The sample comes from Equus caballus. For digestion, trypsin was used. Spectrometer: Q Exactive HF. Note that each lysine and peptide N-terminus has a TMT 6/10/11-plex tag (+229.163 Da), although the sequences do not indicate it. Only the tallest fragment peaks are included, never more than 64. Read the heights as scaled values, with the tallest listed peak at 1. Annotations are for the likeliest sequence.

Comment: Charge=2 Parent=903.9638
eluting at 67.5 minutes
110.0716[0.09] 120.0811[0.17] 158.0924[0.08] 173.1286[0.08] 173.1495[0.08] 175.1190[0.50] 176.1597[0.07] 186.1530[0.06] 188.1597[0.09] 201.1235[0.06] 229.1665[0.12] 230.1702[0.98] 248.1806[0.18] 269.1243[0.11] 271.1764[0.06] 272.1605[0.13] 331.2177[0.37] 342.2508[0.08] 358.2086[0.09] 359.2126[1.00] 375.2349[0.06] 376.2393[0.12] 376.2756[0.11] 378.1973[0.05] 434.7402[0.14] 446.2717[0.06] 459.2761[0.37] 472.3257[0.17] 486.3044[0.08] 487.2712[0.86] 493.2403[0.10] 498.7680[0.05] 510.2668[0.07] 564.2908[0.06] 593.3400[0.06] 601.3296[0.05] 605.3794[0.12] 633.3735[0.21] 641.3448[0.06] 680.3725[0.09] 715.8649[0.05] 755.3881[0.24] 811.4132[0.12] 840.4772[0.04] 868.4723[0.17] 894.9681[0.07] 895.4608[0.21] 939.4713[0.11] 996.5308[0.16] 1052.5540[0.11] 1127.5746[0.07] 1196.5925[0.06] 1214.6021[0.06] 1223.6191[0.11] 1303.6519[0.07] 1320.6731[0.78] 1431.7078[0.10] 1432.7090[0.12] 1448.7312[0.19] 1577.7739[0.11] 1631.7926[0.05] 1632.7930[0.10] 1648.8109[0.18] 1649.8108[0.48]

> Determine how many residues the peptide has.
Length: 14 residues.

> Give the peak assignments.
* 175.1190 = y1
* 375.2349 = y3
* 446.2717 = y4
* 593.3400 = y5
* 680.3725 = y6
* 811.4132 = y7
* 939.4713 = y8
* 1052.5540 = y9
* 1223.6191 = y11
* 1320.6731 = y12
* 1448.7312 = y13
* 359.2126 = b1
* 487.2712 = b2
* 641.3448 = b4
* 755.3881 = b5
* 868.4723 = b6
* 996.5308 = b7
* 1127.5746 = b8
* 1214.6021 = b9
* 1432.7090 = b11
* 158.0924 = y1-NH3
* 271.1764 = y2-NH3
* 358.2086 = y3-NH3
* 1303.6519 = y12-NH3
* 1431.7078 = y13-NH3
* 715.8649 = y13-H2O++
* 1196.5925 = b9-H2O
* 331.2177 = a1
* 459.2761 = a2
* 840.4772 = a6
* 894.9681 = parent-H2O++
* 895.4608 = parent-NH3++
* 173.1286 = SI-CO internal
* 201.1235 = SI internal
* 269.1243 = PGN internal
* 272.1605 = ASI internal
* 510.2668 = PGNLQ internal
* 120.0811 = imm. F
* 230.1702 = tag ion

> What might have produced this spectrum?
EQPGNLQMSFASIR
Confidence in the match: 99%

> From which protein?
MICOS complex subunit (APOOL, F6Y0U3), residues 56 to 69 (other genes whose proteins hold it: 3).

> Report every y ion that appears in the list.
y1, y3, y4, y5, y6, y7, y8, y9, y11, y12 and y13.